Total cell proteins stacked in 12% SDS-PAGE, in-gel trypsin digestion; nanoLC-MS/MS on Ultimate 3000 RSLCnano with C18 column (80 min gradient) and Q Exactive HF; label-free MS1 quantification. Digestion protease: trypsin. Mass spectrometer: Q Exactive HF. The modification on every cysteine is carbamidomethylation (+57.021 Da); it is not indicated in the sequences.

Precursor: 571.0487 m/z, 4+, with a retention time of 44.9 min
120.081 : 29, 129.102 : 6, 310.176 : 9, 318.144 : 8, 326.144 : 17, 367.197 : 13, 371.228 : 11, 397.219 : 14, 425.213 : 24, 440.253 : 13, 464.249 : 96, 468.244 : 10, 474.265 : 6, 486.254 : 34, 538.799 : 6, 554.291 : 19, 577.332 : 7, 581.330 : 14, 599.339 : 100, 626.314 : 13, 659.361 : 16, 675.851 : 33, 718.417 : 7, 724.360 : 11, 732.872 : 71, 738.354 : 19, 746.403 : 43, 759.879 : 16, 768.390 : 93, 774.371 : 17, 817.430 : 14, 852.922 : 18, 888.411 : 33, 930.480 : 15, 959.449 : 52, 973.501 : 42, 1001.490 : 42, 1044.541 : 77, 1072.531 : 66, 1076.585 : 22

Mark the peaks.
| m/z | ion |
|---|---|
| 310.18 | y2 |
| 367.20 | y3 |
| 464.25 | y4 |
| 577.33 | y5 |
| 626.31 | y10²⁺ |
| 675.85 | y11²⁺ |
| 732.87 | y12²⁺ |
| 768.39 | y13²⁺ |
| 371.23 | b3 |
| 486.25 | b4 |
| 599.34 | b5 |
| 746.40 | b6 |
| 852.92 | b14²⁺ |
| 129.10 | y1-H2O |
| 724.36 | y12-NH3²⁺ |
| 759.88 | y13-NH3²⁺ |
| 468.24 | b4-H2O |
| 581.33 | b5-H2O |
| 318.14 | internal PGY |
| 120.08 | immonium F |

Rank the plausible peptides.
KELDLFANVRPCFNLPGYK
Certainty: firm